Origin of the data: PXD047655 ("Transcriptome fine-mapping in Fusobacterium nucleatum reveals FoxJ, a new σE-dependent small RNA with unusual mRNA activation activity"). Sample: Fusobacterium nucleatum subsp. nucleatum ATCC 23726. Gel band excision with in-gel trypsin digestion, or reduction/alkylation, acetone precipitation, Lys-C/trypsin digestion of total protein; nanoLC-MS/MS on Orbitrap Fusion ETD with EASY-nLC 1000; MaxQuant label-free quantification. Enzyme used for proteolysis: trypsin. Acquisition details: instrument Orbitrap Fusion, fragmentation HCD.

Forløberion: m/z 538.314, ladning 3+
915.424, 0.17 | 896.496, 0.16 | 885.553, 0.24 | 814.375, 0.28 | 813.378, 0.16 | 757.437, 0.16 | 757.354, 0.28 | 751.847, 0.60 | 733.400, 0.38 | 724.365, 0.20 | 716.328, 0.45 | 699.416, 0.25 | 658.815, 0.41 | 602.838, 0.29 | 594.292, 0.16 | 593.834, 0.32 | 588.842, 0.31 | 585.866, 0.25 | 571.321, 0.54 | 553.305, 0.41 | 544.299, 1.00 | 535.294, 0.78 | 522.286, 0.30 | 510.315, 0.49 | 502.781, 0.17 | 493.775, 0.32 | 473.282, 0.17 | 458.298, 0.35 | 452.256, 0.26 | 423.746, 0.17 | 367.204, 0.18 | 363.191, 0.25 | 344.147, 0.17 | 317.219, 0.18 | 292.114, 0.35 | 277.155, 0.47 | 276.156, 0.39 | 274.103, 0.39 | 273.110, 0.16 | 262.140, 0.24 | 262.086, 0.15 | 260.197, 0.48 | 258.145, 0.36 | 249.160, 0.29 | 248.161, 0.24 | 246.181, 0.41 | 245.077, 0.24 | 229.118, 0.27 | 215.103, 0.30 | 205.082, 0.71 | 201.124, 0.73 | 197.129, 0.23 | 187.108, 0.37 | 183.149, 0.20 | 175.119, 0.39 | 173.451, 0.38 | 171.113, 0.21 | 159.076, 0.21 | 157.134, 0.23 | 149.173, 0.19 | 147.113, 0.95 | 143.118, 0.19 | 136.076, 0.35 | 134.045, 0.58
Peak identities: 147.11 y(1)+, 248.16 y(2)+, 458.30 y(4)+, 885.55 y(7)+, 585.87 y(10)++, 757.44 y(13)++, 229.12 b(2)+, 344.15 b(3)+, 201.12 a(2)+
Top candidate: VEDVATINKK[Carbamidomethyl]PITK
Confidence in the match: speculative
Other contenders: VEDVATINK[Carbamidomethyl]KPITK (speculative)
The doubt is over which residue is modified.
Observed mass: 1611.920 Da